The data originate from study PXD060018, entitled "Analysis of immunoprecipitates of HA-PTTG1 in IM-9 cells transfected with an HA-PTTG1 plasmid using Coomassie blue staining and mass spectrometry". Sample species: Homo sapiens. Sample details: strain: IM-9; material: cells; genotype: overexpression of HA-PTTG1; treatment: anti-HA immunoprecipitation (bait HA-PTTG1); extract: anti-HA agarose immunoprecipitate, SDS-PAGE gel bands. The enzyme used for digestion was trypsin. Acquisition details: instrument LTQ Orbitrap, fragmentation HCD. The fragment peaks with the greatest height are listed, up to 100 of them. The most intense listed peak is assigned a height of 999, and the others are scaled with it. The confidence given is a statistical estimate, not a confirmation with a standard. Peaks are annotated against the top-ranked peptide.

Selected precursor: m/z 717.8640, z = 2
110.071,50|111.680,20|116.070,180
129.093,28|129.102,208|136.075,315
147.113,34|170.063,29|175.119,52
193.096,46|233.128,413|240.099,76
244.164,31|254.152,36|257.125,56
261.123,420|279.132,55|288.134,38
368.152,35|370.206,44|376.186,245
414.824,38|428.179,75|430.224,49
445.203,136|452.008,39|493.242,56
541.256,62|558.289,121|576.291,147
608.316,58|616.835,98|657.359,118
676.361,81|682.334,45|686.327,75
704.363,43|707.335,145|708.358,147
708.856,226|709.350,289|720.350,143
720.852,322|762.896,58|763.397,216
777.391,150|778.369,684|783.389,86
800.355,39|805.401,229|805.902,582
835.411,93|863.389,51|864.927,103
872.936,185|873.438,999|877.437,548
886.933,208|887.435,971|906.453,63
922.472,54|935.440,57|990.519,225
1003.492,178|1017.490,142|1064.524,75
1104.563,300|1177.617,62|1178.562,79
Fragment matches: 175.119 y1 +R, 576.291 y5, 707.335 y6 +M, 778.369 y7 +A, 877.437 y8 +V, 990.519 y9 +L, 1104.563 y10 +N, 616.835 y11++ +K, 445.203 b4, 558.289 b5 +L, 657.359 b6 +V, 430.224 b8++ +AM, 608.316 y11-NH3++, 428.179 b4-NH3, 541.256 b5-NH3, 708.856 precursor-H2O++, 709.350 precursor-NH3++
Top hit: SDKNLVAMGC[+57.0215]LAR (99%)
Elemental formula: C58H103N19O19S2 | Calculated monoisotopic mass: 1433.7119 Da | Bonds covered: 8 of 12 | Neutral mass: 1433.713 Da | Termini: one end was not made by the enzyme | Residues whose order the peaks leave open: S1-D2, G9-A12